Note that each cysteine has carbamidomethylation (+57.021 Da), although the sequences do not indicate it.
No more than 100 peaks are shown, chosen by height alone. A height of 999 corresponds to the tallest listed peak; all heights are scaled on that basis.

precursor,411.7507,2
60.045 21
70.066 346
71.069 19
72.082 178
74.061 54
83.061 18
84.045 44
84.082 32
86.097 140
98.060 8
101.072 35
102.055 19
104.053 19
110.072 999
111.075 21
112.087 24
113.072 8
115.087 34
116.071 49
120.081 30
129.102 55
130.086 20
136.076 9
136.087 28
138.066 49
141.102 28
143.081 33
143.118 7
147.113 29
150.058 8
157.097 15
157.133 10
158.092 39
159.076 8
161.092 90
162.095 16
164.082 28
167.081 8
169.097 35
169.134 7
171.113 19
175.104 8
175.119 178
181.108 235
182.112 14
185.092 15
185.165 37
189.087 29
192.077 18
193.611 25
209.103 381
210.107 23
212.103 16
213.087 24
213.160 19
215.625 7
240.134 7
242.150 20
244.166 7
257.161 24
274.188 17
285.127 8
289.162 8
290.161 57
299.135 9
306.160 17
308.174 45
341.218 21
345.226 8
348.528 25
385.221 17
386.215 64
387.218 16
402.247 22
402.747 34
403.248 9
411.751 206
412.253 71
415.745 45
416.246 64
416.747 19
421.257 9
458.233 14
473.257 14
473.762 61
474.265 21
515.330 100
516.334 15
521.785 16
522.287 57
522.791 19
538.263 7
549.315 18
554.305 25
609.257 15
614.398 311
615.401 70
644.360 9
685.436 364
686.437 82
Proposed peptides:
1. HAVLQVR | very high, 99%
PTMs: none | Chemical formula: C36H63N13O9 | Monoisotopic mass: 821.4872 Da | Error: -0.4 ppm | Share of listed intensity explained: 68% | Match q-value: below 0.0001 | Species: Myxococcus xanthus | Observed mass: 821.487 Da
Fragment annotation:
175.119: y1
274.188: y2
402.247: y3
515.330: y4
614.398: y5
685.436: y6
209.103: b2
308.174: b3
421.257: b4
549.315: b5
158.092: y1-NH3
257.161: y2-NH3
385.221: y3-NH3
290.161: b3-H2O
181.108: a2
402.747: p-H2O^2+
411.751: p^2+
143.118: internal AV-CO
171.113: internal AV
185.165: internal VL-CO
213.160: internal VL
242.150: internal LQ
341.218: internal VLQ
412.253: internal AVLQ
72.082: immonium V
84.045: immonium Q-NH3
86.097: immonium L/I
101.072: immonium Q
110.072: immonium H
112.087: immonium R-NH3
111.075: immonium H M+1
182.112: a2 M+1
210.107: b2 M+1
403.248: p-H2O^2+ M+1
516.334: y4 M+1
615.401: y5 M+1
686.437: y6 M+1

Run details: Derived from Myxococcus xanthus DK 1622. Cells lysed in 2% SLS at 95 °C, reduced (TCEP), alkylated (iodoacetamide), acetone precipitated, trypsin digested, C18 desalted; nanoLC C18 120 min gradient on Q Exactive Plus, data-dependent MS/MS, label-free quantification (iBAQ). Sample conditions: strain: DK1622 derivative. Proteins were proteolysed with trypsin.